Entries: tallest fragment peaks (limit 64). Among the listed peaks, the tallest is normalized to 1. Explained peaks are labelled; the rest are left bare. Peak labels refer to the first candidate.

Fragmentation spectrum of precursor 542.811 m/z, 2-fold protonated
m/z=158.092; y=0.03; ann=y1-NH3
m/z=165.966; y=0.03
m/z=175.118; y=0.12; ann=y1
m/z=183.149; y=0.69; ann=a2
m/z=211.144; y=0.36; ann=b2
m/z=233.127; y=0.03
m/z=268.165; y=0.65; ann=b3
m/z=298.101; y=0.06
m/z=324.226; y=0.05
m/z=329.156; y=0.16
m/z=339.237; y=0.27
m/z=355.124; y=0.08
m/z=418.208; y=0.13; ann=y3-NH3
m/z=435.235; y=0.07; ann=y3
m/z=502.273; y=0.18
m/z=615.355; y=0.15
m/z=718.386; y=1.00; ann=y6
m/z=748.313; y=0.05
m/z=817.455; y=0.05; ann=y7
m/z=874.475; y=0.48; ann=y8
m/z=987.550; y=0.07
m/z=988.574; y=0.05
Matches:
#1 PIGVPSVPYR | 0.99
Modifications: none
Chemical formula: C51H81N13O13
Matched intensity: 75%
Bond coverage: 5 of 9
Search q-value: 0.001
Precursor neutral mass: 1083.607 Da

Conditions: The sample: organism: Trichodesmium; material: colonies of mixed morphology; setting: open ocean surface, subtropical Atlantic; extract: SDS protein extract, tryptic digest. Enzyme used for proteolysis: trypsin. Mass spectrometer used: Q Exactive HF.